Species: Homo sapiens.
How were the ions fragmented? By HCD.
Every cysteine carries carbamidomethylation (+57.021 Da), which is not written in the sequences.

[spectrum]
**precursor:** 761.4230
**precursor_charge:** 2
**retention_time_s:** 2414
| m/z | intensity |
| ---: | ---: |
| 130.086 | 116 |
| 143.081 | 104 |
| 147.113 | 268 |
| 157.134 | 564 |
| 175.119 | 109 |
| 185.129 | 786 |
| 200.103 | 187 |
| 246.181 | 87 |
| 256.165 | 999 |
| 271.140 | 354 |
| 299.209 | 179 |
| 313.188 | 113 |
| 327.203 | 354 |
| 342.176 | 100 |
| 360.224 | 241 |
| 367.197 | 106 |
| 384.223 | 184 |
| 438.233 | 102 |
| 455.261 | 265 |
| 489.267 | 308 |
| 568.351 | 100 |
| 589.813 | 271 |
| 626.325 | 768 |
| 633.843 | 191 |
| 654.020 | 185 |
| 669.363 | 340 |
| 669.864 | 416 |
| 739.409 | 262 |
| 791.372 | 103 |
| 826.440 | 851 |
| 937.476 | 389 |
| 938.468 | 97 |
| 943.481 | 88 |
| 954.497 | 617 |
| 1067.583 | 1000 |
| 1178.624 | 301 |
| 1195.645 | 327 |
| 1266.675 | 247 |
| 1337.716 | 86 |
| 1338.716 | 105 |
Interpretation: ALAAQLQSIHENVK
Confidence: 0.99
Calculated mass: 1520.8311 Da
Error: +0.2 ppm
Matched intensity: 94%
Source protein: Nucleoporin p58/p45 (NUP58, Q9BVL2)
Position in protein: 398-411
Organism: Homo sapiens
Observed mass: 1520.831 Da
Order not fixed by the main ion series: A1-L2
Marked peaks: y(1)-NH3 130.086, AA internal 143.081, y(1) 147.113, a(2) 157.134, b(2) 185.129, AQ internal 200.103, y(2) 246.181, b(3) 256.165, AAQ internal 271.140, a(4) 299.209, AQL internal 313.188, b(4) 327.203, y(3) 360.224, LAAQ internal 384.223, b(5)-NH3 438.233, b(5) 455.261, y(4) 489.267, b(6) 568.351, y(10)-NH3++ 589.813, y(5) 626.325, y(11)++ 633.843, y(12)++ 669.363, y(12)++ M+1 669.864, y(6) 739.409, y(7) 826.440, y(8)-NH3 937.476, y(8) 954.497, y(9) 1067.583, y(10)-NH3 1178.624, y(10) 1195.645, y(11) 1266.675, y(12) 1337.716, y(12) M+1 1338.716